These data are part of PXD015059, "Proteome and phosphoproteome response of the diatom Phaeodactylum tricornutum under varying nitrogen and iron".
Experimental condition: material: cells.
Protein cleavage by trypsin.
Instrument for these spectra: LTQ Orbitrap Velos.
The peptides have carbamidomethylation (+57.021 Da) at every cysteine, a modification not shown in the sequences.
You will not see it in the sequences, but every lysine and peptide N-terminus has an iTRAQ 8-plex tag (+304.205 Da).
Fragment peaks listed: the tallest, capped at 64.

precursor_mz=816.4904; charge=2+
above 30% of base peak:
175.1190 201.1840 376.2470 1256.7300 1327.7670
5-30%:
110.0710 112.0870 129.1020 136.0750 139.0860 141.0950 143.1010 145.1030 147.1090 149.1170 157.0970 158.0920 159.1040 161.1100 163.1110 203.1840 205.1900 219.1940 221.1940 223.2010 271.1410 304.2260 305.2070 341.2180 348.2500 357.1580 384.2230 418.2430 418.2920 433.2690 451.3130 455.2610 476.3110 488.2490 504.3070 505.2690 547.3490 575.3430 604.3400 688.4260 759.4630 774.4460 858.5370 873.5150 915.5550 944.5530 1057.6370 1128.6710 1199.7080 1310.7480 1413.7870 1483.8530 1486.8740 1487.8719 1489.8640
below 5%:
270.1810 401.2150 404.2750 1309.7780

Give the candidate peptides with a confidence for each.
1) AGAALAVGIVSSGVR - 99%

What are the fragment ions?
112.09: imm(R-NH3); 129.10: VG-CO internal; 157.10: VG internal; 158.09: y1-NH3; 175.12: y1; 270.18: VGI internal; 341.22: LAVG internal; 348.25: a1; 376.25: b1; 401.22: y4-NH3; 418.24: y4; 433.27: b2; 476.31: a3; 488.25: y5-NH3; 504.31: b3; 505.27: y5; 547.35: a4; 575.34: b4; 604.34: y6; 688.43: b5; 759.46: b6; 774.45: y8; 858.54: b7; 873.52: y9; 915.56: b8; 944.55: y10; 1057.64: y11; 1128.67: y12; 1199.71: y13; 1256.73: y14

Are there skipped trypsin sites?
No missed cleavages.